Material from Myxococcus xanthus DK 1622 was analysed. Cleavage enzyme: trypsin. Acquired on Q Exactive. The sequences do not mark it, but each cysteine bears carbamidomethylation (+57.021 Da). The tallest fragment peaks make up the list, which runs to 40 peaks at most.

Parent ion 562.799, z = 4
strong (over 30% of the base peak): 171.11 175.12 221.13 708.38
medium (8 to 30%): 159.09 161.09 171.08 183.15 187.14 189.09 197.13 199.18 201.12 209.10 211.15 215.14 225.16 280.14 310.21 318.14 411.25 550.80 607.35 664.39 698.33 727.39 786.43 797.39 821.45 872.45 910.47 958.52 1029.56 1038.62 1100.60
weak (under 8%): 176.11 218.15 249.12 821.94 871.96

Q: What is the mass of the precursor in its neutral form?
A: 2247.167 Da = 4 × (m/z − 1.00728).

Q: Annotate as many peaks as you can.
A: 161.09 int. ST-CO, 171.08 int. ST-H2O, 171.11 b2, 175.12 y1, 183.15 int. LP-CO, 189.09 int. ST, 201.12 int. IS, 209.10 int. AH, 211.15 int. LP, 221.13 int. TF-CO, 249.12 int. TF, 280.14 int. AAH, 411.25 y3, 550.80 y10++, 607.35 y11++, 708.38 y6, 821.45 y7, 871.96 y16++, 910.47 b18-H2O++, 958.52 y8, 1029.56 y9, 1100.60 y10

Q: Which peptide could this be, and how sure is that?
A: GISTFTDAELLAAHLPAEHVR
Probability: 0.99

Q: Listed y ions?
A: y1, y3, y6, y7, y8, y9, y10, y11 and y16.

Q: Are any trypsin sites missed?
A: None present.

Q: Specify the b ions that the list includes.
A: b2.